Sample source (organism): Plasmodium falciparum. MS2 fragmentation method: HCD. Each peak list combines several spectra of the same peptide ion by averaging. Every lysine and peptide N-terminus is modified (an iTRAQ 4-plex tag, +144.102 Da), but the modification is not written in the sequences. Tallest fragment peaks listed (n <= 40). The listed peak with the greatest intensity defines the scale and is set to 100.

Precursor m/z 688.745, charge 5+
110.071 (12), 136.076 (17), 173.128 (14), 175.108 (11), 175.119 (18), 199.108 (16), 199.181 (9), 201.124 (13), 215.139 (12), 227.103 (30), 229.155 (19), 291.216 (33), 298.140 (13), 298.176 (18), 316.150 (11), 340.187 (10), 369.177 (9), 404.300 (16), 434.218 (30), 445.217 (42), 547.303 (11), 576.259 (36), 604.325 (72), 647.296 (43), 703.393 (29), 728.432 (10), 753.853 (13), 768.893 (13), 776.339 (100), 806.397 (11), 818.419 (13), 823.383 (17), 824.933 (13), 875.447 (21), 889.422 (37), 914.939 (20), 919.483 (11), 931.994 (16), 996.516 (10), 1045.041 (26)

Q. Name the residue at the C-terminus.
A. Arginine [R].

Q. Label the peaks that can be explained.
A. y1 +R at 175.119, y3 +MQ at 434.218, y4 +I at 547.303, y5 +G at 604.325, y6 +V at 703.393, y7 +D at 818.419, y13^2 at 824.933, y14^2 +T at 875.447, y15^2 +L at 931.994, y16^2 +E at 996.516, y17^2 +P at 1045.041, b3 +GNE at 445.217, b4 +M at 576.259, b5 +A at 647.296, b6 +E at 776.339, b7 +I at 889.422, int(LS-CO) at 173.128, int(PE-CO) at 199.108, int(LS) at 201.124, int(LT) at 215.139, int(PE) at 227.103, int(LSD-H2O) at 298.140, int(LSD) at 316.150, int(PEL) at 340.187

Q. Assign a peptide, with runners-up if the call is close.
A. GNEMAEILSDFPELTTKVDNEDVGIMQR, 99%

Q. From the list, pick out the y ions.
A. y1, y3, y4, y5, y6, y7, y13, y14, y15, y16 and y17.

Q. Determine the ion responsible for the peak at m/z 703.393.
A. The annotation at m/z 703.393 is y6, which stands for the last 6 residues (VGIMQR), charge 1+.